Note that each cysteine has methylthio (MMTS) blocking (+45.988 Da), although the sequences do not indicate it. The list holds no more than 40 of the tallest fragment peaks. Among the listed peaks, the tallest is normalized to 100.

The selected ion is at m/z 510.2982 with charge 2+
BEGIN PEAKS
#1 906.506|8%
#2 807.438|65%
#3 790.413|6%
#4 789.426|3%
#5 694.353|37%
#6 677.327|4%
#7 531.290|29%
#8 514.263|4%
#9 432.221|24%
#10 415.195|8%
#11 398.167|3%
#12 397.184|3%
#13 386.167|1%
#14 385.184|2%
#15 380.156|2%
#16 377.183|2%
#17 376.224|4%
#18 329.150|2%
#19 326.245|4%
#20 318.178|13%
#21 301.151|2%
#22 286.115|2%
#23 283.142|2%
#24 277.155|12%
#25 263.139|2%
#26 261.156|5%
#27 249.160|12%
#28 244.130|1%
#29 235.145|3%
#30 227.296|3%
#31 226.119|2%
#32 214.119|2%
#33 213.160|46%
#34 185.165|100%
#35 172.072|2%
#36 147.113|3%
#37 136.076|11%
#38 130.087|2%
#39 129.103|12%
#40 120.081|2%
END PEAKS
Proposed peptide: LVLYVNGNK (confidence 0.99)
Mods: none
Formula: C47H78N12O13
Precursor error: +0.7 ppm
Intensity explained: 95%
Cleavages seen: 8 of 8
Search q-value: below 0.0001
Measured neutral mass: 1018.582 Da
Marked peaks: 147.11: y1+; 261.16: y2+; 318.18: y3+; 432.22: y4+; 531.29: y5+; 694.35: y6+; 807.44: y7+; 906.51: y8+; 213.16: b2+; 326.25: b3+; 129.10: y1-H2O+; 130.09: y1-NH3+; 244.13: y2-NH3+; 301.15: y3-NH3+; 415.20: y4-NH3+; 514.26: y5-NH3+; 677.33: y6-NH3+; 790.41: y7-NH3+; 185.17: a2+; 172.07: internal NG; 214.12: internal VN; 235.15: internal YV-CO; 249.16: internal LY-CO; 263.14: internal YV; 277.16: internal LY; 286.12: internal NGN; 376.22: internal VLY; 377.18: internal YVN; 385.18: internal VNGN; 136.08: Imm-Y

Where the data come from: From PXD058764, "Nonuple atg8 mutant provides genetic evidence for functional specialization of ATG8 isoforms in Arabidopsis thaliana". Origin (species): Arabidopsis thaliana. Sample details: strain: Col-0; material: seedlings, 7-day-old; extract: streptavidin pull-down of biotinylated proteins, on-bead trypsin digest. The digestion used trypsin. The instrument in this experiment was Orbitrap Exploris 480; ions were fragmented by HCD.